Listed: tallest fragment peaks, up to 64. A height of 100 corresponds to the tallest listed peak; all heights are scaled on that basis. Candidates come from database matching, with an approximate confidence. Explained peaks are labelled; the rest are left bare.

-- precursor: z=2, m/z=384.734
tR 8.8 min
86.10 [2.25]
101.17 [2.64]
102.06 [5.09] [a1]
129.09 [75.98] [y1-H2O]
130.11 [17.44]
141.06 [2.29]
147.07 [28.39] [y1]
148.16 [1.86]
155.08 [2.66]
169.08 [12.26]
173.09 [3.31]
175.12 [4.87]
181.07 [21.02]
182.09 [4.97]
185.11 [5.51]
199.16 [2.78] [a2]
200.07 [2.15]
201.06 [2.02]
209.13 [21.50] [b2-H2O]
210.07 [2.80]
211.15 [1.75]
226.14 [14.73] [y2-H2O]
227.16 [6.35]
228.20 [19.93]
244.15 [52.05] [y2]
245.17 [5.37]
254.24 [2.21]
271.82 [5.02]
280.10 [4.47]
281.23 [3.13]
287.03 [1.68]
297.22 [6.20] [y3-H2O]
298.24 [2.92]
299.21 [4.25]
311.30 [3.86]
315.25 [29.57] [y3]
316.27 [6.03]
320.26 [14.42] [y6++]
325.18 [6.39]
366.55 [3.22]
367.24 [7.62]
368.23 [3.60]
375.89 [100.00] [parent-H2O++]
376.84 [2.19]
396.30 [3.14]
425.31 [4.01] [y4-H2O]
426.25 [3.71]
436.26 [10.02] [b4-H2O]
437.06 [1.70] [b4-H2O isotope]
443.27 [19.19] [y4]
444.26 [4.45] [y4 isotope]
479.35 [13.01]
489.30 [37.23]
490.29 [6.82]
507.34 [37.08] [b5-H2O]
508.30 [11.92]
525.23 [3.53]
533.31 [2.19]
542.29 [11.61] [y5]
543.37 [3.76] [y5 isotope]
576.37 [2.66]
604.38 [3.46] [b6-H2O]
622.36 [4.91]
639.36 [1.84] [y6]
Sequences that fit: {"EPVKAPK": "almost certain, 99%"}
Bond coverage: 6 of 6 | Source protein: HYR domain-containing protein (Ccel_3197, B8I0G1) | Residues: 31-37 | Species: Ruminiclostridium cellulolyticum | Specificity: one end was not made by the enzyme | Order taken from the database: none

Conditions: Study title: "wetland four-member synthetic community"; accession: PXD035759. Protease used: trypsin. Fragmentation: HCD; instrument: LTQ Orbitrap Elite. Fragment masses are of low resolution, good to about 0.5 m/z.